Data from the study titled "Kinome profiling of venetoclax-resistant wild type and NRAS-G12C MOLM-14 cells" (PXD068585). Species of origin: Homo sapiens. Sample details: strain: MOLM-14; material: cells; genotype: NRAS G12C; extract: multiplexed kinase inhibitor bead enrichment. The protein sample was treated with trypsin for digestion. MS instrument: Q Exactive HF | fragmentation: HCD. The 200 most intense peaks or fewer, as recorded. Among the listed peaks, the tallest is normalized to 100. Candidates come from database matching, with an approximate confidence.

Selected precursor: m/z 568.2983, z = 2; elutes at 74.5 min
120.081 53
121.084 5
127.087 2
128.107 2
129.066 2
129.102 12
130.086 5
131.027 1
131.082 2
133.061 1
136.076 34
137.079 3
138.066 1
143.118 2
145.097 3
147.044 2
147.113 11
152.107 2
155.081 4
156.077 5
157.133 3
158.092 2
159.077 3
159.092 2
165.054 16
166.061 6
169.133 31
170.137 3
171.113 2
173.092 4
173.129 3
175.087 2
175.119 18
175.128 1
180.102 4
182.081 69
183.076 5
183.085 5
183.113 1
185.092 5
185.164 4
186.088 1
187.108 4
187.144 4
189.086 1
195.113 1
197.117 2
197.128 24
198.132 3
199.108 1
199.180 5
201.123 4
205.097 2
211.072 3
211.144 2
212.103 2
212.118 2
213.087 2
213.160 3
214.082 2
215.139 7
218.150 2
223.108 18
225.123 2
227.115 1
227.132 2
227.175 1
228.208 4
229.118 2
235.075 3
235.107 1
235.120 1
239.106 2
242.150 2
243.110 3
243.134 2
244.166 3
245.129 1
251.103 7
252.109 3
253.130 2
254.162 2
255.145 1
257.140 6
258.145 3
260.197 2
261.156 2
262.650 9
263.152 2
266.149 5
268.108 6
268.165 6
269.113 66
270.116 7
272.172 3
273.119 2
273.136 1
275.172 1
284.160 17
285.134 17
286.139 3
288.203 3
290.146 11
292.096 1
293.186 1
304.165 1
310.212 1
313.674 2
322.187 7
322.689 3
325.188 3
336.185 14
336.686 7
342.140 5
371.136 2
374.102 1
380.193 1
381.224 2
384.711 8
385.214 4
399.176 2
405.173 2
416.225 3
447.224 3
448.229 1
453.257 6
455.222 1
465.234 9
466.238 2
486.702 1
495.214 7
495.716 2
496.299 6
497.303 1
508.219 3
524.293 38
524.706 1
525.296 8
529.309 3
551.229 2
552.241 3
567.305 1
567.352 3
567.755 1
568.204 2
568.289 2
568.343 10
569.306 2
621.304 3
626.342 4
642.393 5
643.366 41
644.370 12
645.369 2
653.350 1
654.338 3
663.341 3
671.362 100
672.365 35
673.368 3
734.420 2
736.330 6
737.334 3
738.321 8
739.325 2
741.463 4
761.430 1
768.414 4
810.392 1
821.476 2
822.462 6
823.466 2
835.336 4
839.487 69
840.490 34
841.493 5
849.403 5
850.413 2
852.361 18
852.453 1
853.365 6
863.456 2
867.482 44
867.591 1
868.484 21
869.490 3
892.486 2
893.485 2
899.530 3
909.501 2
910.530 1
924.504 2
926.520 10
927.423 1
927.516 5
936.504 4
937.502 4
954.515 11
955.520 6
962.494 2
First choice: RPAQAFPVSY (0.99)
Modifications: none
Mass error: -0.1 ppm
Matched intensity: 64%
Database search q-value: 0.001
Specificity: one end was not made by the enzyme
Fragment matches: b(6) 671.362, a(8) 839.487, y(1) 182.081, y(2) 269.113, immonium F 120.081, b(8) 867.482, a(6) 643.366, b(5) 524.293, b(6) isotope 672.365, a(8) isotope 840.490, immonium Y 136.076, int. PV-CO 169.133, int. PV 197.128, b(8) isotope 868.484, int. PVS 284.160, b(6)^2+ 336.185, a(6) isotope 644.370, b(9) 954.515, a(9) 926.520, y(4) 465.234, b(5)^2+ 262.650, b(5) isotope 525.296, b(7)^2+ 384.711, b(6)^2+ isotope 336.686, y(2)-H2O 251.103, y(2) isotope 270.116, a(5) 496.299, b(9) isotope 955.520, b(4) 453.257, a(8) 2nd isotope 841.493, y(1) isotope 183.085, int. PVS-H2O 266.149, immonium F isotope 121.084, a(9) isotope 927.516, b(7) 768.414, int. VS 187.108, b(7)^2+ isotope 385.214, b(9)-H2O 936.504, b(9)-H2O isotope 937.502, b(6)-NH3 654.338, int. PV-CO isotope 170.137, b(8) 2nd isotope 869.490, y(2)-H2O isotope 252.109, immonium Y isotope 137.079, b(6) 2nd isotope 673.368, y(4)-H2O 447.224, int. PV isotope 198.132, b(5)^2+ isotope 263.152, y(4) isotope 466.238, a(6) 2nd isotope 645.369, b(2) 254.162, int. FP 245.129, b(6)-H2O 653.350, a(5) isotope 497.303, y(4)-H2O isotope 448.229